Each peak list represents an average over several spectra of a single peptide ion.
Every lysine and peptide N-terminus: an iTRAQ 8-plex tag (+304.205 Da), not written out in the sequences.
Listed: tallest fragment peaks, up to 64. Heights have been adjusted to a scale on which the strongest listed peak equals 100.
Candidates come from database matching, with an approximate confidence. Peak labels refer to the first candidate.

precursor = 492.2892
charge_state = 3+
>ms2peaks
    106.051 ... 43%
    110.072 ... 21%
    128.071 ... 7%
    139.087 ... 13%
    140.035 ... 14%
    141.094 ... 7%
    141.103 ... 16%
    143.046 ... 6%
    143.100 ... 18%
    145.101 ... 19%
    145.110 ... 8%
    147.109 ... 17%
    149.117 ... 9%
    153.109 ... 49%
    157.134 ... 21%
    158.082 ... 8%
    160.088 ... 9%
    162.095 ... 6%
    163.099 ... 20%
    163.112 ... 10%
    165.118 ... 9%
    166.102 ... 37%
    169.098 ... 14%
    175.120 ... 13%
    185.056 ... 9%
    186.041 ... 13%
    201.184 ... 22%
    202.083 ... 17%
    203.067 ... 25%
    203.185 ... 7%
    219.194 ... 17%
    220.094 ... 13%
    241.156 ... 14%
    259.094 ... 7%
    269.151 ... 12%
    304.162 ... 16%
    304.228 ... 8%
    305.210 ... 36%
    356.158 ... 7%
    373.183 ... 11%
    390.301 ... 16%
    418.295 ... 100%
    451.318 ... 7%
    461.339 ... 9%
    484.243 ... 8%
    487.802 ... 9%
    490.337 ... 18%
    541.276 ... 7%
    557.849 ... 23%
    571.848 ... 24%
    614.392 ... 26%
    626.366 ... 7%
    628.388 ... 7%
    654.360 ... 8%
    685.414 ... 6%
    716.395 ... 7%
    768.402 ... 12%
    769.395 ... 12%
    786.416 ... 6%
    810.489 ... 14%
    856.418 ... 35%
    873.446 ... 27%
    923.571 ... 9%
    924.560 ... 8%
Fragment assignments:
mz,ion
106.051,y1
220.094,y2
786.416,y7
873.446,y8
418.295,b1
487.802,b6^2
571.848,b8^2
628.388,b9^2
685.414,b10^2
202.083,y2-H2O
203.067,y2-NH3
484.243,y5-NH3
768.402,y7-H2O
769.395,y7-NH3
856.418,y8-NH3
390.301,a1
461.339,a2
373.183,internal SER
305.210,tag ion
Proposed sequence: IAISERPALNS
Est. probability: 0.99
Calculated monoisotopic mass: 1473.8458 Da
Backbone bonds with an ion: 7 of 10

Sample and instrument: The sample under study is from Escherichia coli. MS/MS fragmentation: HCD.